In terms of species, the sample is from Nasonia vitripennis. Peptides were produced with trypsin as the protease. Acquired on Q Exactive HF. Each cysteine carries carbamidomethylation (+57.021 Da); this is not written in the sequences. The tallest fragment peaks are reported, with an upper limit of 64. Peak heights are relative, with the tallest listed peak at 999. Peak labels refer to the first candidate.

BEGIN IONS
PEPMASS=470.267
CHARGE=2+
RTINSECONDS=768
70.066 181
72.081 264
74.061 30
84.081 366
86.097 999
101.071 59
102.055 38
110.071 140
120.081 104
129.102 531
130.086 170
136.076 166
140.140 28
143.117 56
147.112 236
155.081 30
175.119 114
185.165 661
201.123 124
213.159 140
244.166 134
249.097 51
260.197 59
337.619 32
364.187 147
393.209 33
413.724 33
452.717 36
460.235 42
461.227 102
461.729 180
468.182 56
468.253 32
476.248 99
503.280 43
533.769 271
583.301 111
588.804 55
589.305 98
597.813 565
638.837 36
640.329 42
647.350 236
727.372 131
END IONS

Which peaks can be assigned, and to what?
72.081 = imm(V) | 84.081 = imm(K-NH3) | 86.097 = imm(L/I) | 102.055 = imm(E) | 110.071 = imm(H) | 129.102 = y1-H2O | 130.086 = y1-NH3 | 147.112 = y1 | 185.165 = a2 | 213.159 = b2 | 260.197 = y2 | 364.187 = y6 2+ | 413.724 = y7 2+ | 468.182 = internal SHNE | 503.280 = y4 | 727.372 = y6

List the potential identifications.
1. LVSHNELK (firm)

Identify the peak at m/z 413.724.
The signal at m/z 413.724 is annotated y7 2+: the last 7 residues (VSHNELK), charge 2+.

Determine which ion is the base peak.
Peak m/z 86.097 -> imm(L/I): the immonium ion of leucine or isoleucine.

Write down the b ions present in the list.
b2.

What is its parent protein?
E3 SUMO-protein ligase RanBP2 (100120774, A0A7M7H287), residues 424 to 431.